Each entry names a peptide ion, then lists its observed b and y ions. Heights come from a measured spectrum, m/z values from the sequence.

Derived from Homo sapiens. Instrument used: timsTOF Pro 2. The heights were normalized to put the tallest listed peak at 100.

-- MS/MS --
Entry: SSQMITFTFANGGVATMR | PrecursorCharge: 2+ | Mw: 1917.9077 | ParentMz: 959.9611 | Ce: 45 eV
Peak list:
(303.130, 85) [b(3)]
(306.159, 55) [y(2)]
(407.207, 56) [y(3)]
(434.170, 70) [b(4)]
(478.244, 70) [y(4)]
(547.254, 100) [b(5)]
(577.313, 43) [y(5)]
(634.334, 63) [y(6)]
(648.302, 73) [b(6)]
(691.356, 81) [y(7)]
(795.371, 61) [b(7)]
(805.398, 34) [y(8)]
(876.436, 80) [y(9)]
(896.418, 61) [b(8)]
(1023.504, 61) [y(10)]
(1043.487, 46) [b(9)]
(1114.524, 33) [b(10)]
(1124.552, 79) [y(11)]
(1228.567, 31) [b(11)]
(1271.620, 55) [y(12)]
(1372.668, 45) [y(13)]

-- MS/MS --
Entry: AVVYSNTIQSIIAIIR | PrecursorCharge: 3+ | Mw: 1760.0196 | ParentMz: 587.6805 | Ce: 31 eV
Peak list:
(401.287, 54) [y(3)]
(457.295, 71) [y(8)++]
(472.324, 74) [y(4)]
(585.408, 65) [y(5)]
(634.320, 41) [b(6)]
(698.492, 51) [y(6)]
(735.367, 100) [b(7)]
(785.524, 80) [y(7)]
(845.499, 6) [y(15)++]
(913.583, 24) [y(8)]
(976.510, 49) [b(9)]
(1026.667, 43) [y(9)]
(1127.715, 6) [y(10)]

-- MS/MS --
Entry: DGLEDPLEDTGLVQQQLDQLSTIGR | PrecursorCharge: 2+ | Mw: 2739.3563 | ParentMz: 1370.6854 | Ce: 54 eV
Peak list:
(446.272, 42) [y(4)]
(530.209, 45) [b(5)]
(533.304, 58) [y(5)]
(627.262, 87) [b(6)]
(646.388, 58) [y(6)]
(740.346, 53) [b(7)]
(774.447, 85) [y(7)]
(869.389, 64) [b(8)]
(889.474, 54) [y(8)]
(984.416, 100) [b(9)]
(1002.558, 89) [y(9)]
(1130.616, 46) [y(10)]
(1255.569, 51) [b(12)]
(1258.675, 42) [y(11)]
(1354.637, 35) [b(13)]
(1482.696, 34) [b(14)]
(1485.802, 46) [y(13)]

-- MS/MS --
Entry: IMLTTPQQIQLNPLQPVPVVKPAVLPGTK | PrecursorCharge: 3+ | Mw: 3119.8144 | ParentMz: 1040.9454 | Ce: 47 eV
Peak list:
(245.132, 80) [b(2)]
(358.216, 79) [b(3)]
(402.235, 63) [y(4)]
(459.264, 100) [b(4)]
(560.311, 79) [b(5)]
(603.384, 57) [y(12)++]
(765.474, 79) [y(15)++]
(782.477, 42) [y(8)]
(785.423, 40) [b(7)]
(870.543, 66) [y(17)++]
(910.572, 9) [y(9)]
(913.481, 79) [b(8)]
(927.564, 52) [y(18)++]
(984.106, 46) [y(19)++]
(1009.640, 8) [y(10)]
(1026.565, 66) [b(9)]
(1048.135, 86) [y(20)++]
(1104.678, 64) [y(21)++]
(1154.624, 54) [b(10)]
(1205.762, 54) [y(12)]
(1267.708, 71) [b(11)]
(1281.263, 66) [y(24)++]
(1401.883, 44) [y(14)]
(1438.852, 41) [y(27)++]

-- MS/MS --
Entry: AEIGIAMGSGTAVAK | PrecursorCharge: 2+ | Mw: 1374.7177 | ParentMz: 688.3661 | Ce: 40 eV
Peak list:
(317.218, 30) [y(3)]
(371.193, 66) [b(4)]
(484.277, 23) [b(5)]
(489.303, 38) [y(5)]
(546.325, 55) [y(6)]
(555.314, 22) [b(6)]
(633.357, 22) [y(7)]
(690.378, 60) [y(8)]
(821.419, 28) [y(9)]
(892.456, 100) [y(10)]
(1005.540, 63) [y(11)]
(1062.561, 25) [y(12)]
(1175.645, 23) [y(13)]

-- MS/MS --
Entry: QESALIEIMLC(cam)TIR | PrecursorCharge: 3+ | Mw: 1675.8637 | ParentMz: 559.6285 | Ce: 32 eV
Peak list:
(416.178, 78) [b(4)]
(529.262, 46) [b(5)]
(549.281, 100) [y(4)]
(662.365, 40) [y(5)]
(771.388, 33) [b(7)]
(793.406, 44) [y(6)]
(906.490, 42) [y(7)]